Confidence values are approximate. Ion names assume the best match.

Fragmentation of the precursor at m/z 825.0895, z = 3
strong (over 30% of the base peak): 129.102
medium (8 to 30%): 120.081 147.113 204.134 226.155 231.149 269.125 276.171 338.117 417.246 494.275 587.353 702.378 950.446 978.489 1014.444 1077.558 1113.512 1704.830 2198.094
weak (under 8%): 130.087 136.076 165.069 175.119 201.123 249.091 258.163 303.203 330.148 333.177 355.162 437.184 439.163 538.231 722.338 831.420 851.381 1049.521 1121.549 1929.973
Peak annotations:
- 147.113: y1
- 303.203: y3
- 417.246: y4
- 587.353: y6
- 702.378: y7
- 831.420: y8
- 978.489: y9
- 1077.558: y10
- 1704.830: y15
- 1929.973: y17
- 2198.094: y20
- 276.171: b2
- 129.102: y1-H2O
- 130.087: y1-NH3
- 258.163: b2-H2O
- 269.125: PGN internal
- 355.162: PEQ internal
- 494.275: PGNPK internal
- 120.081: Imm-F
Ranked matches:
  KFPGNPKPEQC(cam)LVFEDAVNGVK	0.99
Modifications: carbamidomethylation on C11
Molecular formula: C111H173N29O33S
Calculated monoisotopic mass: 2472.2471 Da
Share of listed intensity explained: 59%
Cleavages seen: 11 of 21
From protein: pseudouridine 5'-phosphatase (LOC118277999, A0A2H1WMW9)
Protein's organism: Spodoptera frugiperda
Measured neutral mass: 2472.247 Da

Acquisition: Species listed for the study: Spodoptera frugiperda and Trichoplusia ni. Experimental condition: strain: Sf21; material: cells; extract: tryptic peptides, high pH reversed-phase prefractionated; method: MaxQuant Andromeda peak list, HCD FTMS. enzyme=trypsin. Multiply charged fragments may be listed at their singly charged m/z, since the data were charge-deconvoluted.